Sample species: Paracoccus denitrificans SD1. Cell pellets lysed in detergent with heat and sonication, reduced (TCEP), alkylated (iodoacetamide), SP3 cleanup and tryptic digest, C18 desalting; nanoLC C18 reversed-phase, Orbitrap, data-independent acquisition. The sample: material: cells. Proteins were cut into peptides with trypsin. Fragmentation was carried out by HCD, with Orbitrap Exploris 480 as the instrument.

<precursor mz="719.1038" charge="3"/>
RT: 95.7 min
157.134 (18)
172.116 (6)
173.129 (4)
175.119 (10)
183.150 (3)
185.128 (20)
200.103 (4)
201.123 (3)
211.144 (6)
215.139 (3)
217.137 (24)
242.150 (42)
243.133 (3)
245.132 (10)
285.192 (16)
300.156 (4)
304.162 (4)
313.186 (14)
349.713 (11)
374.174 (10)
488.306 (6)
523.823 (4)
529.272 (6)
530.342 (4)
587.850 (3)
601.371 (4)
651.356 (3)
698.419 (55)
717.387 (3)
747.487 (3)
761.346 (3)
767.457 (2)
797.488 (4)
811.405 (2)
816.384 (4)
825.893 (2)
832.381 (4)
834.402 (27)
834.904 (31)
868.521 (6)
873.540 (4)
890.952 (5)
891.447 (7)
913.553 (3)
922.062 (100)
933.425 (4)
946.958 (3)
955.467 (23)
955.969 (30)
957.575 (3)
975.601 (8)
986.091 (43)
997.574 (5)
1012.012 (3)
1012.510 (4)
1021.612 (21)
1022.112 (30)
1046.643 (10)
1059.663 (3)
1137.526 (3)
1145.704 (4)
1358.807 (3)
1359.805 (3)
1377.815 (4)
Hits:
1. IAGAPLVRPLAVEAVPALLER - secure
Chemical formula: C99H171N27O26; Theoretical neutral mass: 2154.2889 Da; Precursor mass error: +0.3 ppm; Explained intensity: 64%; Bond coverage: 15 of 20; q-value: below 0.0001; Species: Paracoccus denitrificans; Observed mass: 2154.290 Da
Explained peaks: a2+ (157.134) | y1+ (175.119) | int PL-CO (183.150) | b2+ (185.128) | int AGA (200.103) | int PL (211.144) | int LE-CO (215.139) | b3+ (242.150) | int LE (243.133) | a4+ (285.192) | int AVE (300.156) | y2+ (304.162) | b4+ (313.186) | y6++ (349.713) | b11++ (530.342) | y5+ (601.371) | y6+ (698.419) | y14++ (767.457) | y7+ (797.488) | y8+ (868.521) | y16++ (873.540) | y17-NH3++ (913.553) | y17++ (922.062) | y18++ (957.575) | y19++ (986.091) | y9+ (997.574) | y20++ (1021.612) | y20++ isotope (1022.112) | b11+ (1059.663) | b14+ (1358.807) | y13-H2O+ (1359.805) | y13+ (1377.815)